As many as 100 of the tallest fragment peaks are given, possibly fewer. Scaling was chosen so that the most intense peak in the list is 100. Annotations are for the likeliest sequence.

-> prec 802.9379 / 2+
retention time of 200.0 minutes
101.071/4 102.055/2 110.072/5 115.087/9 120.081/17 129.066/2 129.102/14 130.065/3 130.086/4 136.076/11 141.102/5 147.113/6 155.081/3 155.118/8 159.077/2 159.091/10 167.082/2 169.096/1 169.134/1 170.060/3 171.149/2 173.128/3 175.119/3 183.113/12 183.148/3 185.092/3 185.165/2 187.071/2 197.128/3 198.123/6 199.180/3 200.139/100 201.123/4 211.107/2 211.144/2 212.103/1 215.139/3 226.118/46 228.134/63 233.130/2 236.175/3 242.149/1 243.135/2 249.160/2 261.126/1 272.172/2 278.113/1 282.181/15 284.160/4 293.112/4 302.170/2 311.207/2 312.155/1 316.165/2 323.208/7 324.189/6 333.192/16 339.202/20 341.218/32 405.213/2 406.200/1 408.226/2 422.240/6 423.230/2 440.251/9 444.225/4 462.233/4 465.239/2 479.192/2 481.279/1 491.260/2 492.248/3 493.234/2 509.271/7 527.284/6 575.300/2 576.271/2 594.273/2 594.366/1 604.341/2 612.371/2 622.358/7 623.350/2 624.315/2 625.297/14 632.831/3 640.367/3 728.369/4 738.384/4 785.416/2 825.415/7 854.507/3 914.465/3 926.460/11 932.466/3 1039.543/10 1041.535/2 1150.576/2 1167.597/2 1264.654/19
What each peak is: 147.11 y1 | 333.19 y2 | 462.23 y3 | 625.30 y4 | 738.38 y5 | 825.42 y6 | 926.46 y7 | 1039.54 y8 | 1167.60 y9 | 1264.65 y10 | 632.83 y10 2+ | 228.13 b2 | 341.22 b3 | 129.10 y1-H2O | 130.09 y1-NH3 | 316.17 y2-NH3 | 444.23 y3-H2O | 1150.58 y9-NH3 | 575.30 y9-H2O 2+ | 624.32 y10-NH3 2+ | 211.11 b2-NH3 | 323.21 b3-H2O | 324.19 b3-NH3 | 200.14 a2 | 173.13 int. SI-CO | 183.11 int. SI-H2O | 183.15 int. IP-CO | 197.13 int. IT-H2O | 198.12 int. PQ-CO | 201.12 int. SI | 211.14 int. IP | 215.14 int. IT | 226.12 int. PQ | 242.15 int. QI | 284.16 int. ITS-H2O | 293.11 int. YE | 302.17 int. ITS | 339.20 int. IPQ | 406.20 int. IYE | 440.25 int. PQIT | 479.19 int. YEW | 527.28 int. PQITS | 640.37 int. PQITSI | 101.07 immonium Q | 102.06 immonium E | 136.08 immonium Y | 159.09 immonium W
Best match: NLIPQITSIYEWK
Confidence in the match: high
Elemental formula: C76H117N17O21
Share of listed intensity explained: 74%
Organism: Homo sapiens
Order taken from the database: N1-L2

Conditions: The origin of the sample is Homo sapiens. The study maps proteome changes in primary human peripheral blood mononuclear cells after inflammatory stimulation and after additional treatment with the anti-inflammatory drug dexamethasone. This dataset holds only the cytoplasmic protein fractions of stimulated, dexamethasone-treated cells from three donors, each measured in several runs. Sample conditions: material: peripheral blood mononuclear cells; treatment: inflammatory stimulation plus dexamethasone; extract: cytoplasmic proteins. These are HCD spectra.